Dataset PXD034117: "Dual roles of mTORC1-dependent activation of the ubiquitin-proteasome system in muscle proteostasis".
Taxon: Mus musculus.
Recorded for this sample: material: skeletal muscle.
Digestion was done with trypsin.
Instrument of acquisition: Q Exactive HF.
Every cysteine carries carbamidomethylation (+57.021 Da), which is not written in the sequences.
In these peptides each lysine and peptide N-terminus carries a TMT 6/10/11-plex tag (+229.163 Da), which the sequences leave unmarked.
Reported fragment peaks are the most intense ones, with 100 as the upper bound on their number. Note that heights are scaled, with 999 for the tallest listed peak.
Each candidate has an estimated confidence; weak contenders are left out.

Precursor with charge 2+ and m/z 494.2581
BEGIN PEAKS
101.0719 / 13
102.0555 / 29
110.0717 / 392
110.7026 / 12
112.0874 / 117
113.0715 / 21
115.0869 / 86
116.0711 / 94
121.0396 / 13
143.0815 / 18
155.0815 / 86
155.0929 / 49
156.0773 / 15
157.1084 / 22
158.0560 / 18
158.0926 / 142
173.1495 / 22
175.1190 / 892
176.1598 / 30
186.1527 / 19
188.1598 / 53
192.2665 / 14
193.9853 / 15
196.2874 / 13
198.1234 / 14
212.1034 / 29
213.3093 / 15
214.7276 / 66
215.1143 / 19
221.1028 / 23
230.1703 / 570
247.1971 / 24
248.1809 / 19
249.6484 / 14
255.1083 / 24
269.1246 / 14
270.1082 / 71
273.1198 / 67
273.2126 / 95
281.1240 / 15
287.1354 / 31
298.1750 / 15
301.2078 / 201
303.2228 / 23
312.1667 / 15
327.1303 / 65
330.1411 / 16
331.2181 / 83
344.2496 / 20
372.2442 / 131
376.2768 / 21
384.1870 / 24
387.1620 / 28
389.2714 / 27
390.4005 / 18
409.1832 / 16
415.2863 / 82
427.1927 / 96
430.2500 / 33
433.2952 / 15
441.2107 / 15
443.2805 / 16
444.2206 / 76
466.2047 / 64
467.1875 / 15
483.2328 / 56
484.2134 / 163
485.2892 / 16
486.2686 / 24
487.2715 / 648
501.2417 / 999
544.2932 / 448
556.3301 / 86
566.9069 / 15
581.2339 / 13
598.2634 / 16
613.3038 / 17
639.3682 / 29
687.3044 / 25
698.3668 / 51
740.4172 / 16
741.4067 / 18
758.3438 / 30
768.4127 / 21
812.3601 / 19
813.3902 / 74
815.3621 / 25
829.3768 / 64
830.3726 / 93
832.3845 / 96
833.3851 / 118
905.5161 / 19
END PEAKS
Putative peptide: AADGPGDR - very high
Bond coverage: 6 of 7
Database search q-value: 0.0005
Fragment assignments: 501.2417 y(5) | 175.1190 y(1) | 487.2715 b(3) | 230.1703 cleaved tag | 544.2932 b(4) | 301.2078 b(1) | 484.2134 y(5)-NH3 | 158.0926 y(1)-NH3 | 372.2442 b(2) | 112.0874 immonium R-NH3 | 427.1927 y(4)-NH3 | 273.2126 a(1) | 155.0815 int. GP | 444.2206 y(4) | 813.3902 b(7) | 270.1082 int. DGP | 273.1198 y(2)-NH3 | 327.1303 int. DGPG | 483.2328 y(5)-H2O | 698.3668 b(6) | 212.1034 int. GPG | 687.3044 y(7) | 157.1084 y(1)-H2O | 344.2496 a(2) | 330.1411 y(3)-NH3 | 598.2634 y(6)-H2O